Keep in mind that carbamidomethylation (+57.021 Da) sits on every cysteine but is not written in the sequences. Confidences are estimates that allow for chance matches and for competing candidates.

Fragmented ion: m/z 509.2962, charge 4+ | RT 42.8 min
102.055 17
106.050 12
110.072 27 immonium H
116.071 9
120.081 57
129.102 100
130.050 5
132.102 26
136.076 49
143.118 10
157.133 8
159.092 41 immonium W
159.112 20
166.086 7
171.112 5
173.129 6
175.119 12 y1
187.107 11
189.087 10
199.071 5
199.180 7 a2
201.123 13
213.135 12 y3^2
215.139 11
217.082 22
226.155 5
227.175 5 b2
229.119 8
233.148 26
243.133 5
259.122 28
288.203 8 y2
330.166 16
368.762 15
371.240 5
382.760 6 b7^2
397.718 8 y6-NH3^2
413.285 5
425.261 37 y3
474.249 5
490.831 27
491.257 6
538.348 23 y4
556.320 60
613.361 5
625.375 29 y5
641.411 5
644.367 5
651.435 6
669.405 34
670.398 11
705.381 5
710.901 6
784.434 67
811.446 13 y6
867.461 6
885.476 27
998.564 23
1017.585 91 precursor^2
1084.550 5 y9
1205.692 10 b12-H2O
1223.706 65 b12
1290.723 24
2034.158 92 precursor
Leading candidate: ILRKPGVSVASDWSIHLR (confidence 0.99)
Modifications: none; Molecular formula: C92H152N28O24; Bond coverage: 9 of 17; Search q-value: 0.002; From protein: Neutral alpha-glucosidase AB (Ganab, Q8BHN3); Position in protein: 927-944; Species: Mus musculus; Order not fixed by the main ion series: R3-V7, S8-V9, A10-D12

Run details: organism=Mus musculus. No protease was added before measurement. Instrument of acquisition: Q Exactive.